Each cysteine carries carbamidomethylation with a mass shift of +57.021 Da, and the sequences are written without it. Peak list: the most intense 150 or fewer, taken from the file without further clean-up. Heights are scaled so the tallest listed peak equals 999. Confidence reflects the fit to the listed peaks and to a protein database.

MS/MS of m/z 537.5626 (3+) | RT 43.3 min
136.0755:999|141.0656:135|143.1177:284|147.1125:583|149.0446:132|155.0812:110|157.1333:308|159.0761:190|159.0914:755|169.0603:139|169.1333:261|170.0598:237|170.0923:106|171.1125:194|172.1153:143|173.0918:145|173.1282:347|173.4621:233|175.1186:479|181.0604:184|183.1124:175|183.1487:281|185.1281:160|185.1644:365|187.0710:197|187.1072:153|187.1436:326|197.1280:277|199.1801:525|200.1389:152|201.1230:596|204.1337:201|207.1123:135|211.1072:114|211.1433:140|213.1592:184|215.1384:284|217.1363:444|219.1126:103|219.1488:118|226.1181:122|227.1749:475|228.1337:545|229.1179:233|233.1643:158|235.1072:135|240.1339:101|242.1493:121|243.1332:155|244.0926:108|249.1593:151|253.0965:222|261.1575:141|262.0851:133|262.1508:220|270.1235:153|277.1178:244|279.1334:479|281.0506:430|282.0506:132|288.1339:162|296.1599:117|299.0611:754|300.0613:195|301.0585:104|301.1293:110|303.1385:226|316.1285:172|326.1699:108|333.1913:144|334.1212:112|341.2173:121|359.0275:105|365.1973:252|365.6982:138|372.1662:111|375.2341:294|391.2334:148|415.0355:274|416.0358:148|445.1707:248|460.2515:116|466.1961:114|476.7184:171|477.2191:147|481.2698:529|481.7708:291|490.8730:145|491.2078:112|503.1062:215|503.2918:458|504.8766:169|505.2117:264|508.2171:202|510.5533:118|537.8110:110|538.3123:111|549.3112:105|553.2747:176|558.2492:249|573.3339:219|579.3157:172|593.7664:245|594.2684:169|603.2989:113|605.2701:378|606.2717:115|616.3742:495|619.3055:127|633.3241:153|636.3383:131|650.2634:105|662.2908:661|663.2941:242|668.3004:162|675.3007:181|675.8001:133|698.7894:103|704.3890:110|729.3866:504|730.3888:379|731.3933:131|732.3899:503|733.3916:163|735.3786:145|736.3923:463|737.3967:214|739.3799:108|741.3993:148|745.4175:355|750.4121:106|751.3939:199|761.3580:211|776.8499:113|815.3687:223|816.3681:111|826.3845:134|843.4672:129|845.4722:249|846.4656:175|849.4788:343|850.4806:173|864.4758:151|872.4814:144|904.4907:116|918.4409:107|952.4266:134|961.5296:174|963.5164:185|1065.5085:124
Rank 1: NM(ox)YAYHFDGYWK
Match confidence: firm
PTMs: oxidation on M2; Molecular formula: C77H95N17O20S; Precursor error: -0.0 ppm; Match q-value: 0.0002; Measured neutral mass: 1609.666 Da; Stretches of unproven order: N1-M2, G9-Y10
Peak identities: Imm-Y (136.0755); Imm-W (159.0914); y1 (147.1125); y8²⁺ (558.2492); y9²⁺ (593.7664); y6 (815.3687); y10²⁺ (675.3007); y4 (553.2747); y7²⁺ (476.7184); y9²⁺ 13C (594.2684); y5 (668.3004); y7²⁺ 13C (477.2191); y2 (333.1913); y7 (952.4266); y10²⁺ 13C (675.8001); b2 (262.0851); y6 13C (816.3681)

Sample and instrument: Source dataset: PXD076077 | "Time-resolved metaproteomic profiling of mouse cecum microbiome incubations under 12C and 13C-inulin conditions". Cleavage enzyme: trypsin. The mass spectrometer used was Orbitrap Fusion, with HCD as the fragmentation method.